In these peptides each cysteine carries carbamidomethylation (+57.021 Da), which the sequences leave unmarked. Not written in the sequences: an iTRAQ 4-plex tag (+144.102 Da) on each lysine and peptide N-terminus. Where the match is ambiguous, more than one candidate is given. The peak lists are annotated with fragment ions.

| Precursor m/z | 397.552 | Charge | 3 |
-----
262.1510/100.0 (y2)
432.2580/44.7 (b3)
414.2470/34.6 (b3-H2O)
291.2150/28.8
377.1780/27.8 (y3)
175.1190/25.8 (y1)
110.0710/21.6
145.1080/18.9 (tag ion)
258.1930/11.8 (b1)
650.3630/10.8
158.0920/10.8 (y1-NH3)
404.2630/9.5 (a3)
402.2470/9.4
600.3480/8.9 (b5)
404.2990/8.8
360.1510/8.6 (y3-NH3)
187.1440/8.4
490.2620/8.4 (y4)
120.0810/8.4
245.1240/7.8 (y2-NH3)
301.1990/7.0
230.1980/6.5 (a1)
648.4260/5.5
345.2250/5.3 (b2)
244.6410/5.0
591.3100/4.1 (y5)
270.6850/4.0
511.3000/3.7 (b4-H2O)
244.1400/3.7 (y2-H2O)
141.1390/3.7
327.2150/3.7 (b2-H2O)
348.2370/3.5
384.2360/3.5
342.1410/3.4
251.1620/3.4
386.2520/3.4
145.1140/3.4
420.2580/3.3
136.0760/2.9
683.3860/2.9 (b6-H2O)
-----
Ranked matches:
1) LSSPATLN[Deamidated]SR 90%
Modifications: deamidation on N8
Share of listed intensity explained: 70%
Protein match: Trypsin (P00761)
Residues: 98-107
Taxon: Sus scrofa
Order not fixed by the main ion series: P4-A5

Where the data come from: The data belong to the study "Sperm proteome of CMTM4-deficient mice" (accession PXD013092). Taxonomy: Mus musculus. Experimental condition: material: sperm; itraq mix: Cmtm4 knockout and wild type. The protease used was trypsin. Acquisition instrument: Q Exactive.